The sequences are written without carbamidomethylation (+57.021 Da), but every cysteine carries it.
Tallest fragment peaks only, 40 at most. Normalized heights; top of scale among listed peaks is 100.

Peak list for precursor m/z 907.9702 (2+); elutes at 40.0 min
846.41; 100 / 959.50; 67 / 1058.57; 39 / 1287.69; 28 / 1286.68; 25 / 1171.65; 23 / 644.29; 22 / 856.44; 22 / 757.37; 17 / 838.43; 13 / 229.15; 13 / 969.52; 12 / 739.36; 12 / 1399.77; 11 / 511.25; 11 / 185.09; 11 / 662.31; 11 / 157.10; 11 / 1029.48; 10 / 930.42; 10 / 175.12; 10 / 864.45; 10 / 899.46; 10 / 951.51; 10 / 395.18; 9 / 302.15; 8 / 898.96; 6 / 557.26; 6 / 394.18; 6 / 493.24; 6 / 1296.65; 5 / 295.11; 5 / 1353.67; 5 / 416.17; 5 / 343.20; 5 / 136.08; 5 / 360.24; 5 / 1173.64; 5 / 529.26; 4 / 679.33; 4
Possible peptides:
1) SPSGSLDLVLPEMEGKR 0.99
Modified residues: none
Molecular formula: C77H131N21O27S
Calculated monoisotopic mass: 1813.9244 Da
Mass error: +0.8 ppm
Intensity explained: 82%
Bond coverage: 10 of 16
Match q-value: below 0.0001
Residues whose order the peaks leave open: S3-S5, P11-E14, G15-K16
Fragment matches: a2+ (157.10), y1+ (175.12), b2+ (185.09), y3+ (360.24), b5+ (416.17), b6-H2O+ (511.25), b6+ (529.26), internal-PSGSLD (557.26), b7+ (644.29), b8-H2O+ (739.36), b8+ (757.37), b9-H2O+ (838.43), y7+ (846.41), b9+ (856.44), y16++ (864.45), precursor-H2O++ (898.96), precursor-NH3++ (899.46), b10-H2O+ (951.51), y8+ (959.50), b10+ (969.52), y9+ (1058.57), y10+ (1171.65), y11+ (1286.68), y11+ isotope (1287.69), y12+ (1399.77)

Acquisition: The sample was prepared from Nezara viridula. Recorded for this sample: material: salivary glands; sex and stage: mature female; extract: soluble protein extract, trypsin digest. Peptides were produced with trypsin as the protease. Run on Q Exactive Plus.